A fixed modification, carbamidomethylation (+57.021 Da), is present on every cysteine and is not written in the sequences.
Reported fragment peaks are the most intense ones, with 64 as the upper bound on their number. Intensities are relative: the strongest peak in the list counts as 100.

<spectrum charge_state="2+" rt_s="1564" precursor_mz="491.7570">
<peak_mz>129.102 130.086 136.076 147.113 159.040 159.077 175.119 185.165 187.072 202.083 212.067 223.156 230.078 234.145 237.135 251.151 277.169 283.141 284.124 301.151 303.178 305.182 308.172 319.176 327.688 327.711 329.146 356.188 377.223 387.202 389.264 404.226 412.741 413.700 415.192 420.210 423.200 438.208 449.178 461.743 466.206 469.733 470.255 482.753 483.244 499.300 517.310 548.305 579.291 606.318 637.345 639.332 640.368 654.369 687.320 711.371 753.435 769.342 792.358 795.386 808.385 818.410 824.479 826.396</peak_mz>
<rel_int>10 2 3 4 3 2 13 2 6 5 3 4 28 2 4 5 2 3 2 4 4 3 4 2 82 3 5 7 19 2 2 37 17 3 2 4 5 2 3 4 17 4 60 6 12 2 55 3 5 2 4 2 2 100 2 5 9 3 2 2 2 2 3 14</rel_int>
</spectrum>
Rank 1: (+43.01)-DAVHITQR, probability 85%
Calculated monoisotopic mass: 981.4992 Da
Intensity explained: 72%
Backbone bonds with an ion: 7 of 7
From protein: Ni/Fe hydrogenase large subunit (hupL, A0A916KLL3)
Peak assignments:
m/z 654.369: y5
m/z 327.688: y5^2
m/z 517.310: y4
m/z 404.226: y3
m/z 230.078: b2
m/z 377.223: y6^2
m/z 412.741: y7^2
m/z 466.206: b4
m/z 175.119: y1
m/z 483.244: parent-NH3^2
m/z 753.435: y6
m/z 482.753: parent-H2O^2
m/z 329.146: b3
m/z 202.083: a2
m/z 251.151: internal-HI
m/z 579.291: b5
m/z 637.345: y5-NH3
m/z 301.151: a3
m/z 303.178: y2
m/z 223.156: internal-HI-CO
m/z 308.172: internal-AVH
m/z 237.135: internal-VH
m/z 212.067: b2-H2O
m/z 824.479: y7
m/z 159.040: b1
m/z 499.300: y4-H2O
m/z 438.208: a4
m/z 319.176: y5-NH3^2
m/z 387.202: y3-NH3

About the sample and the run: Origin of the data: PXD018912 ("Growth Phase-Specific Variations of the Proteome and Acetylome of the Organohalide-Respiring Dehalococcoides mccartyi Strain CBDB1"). The sample under study is from Dehalococcoides mccartyi CBDB1. Sample conditions: strain: CBDB1; material: cells; medium: carbonate-buffered synthetic medium with acetate, hydrogen and 1,2,3-trichlorobenzene. Cleavage enzyme: trypsin.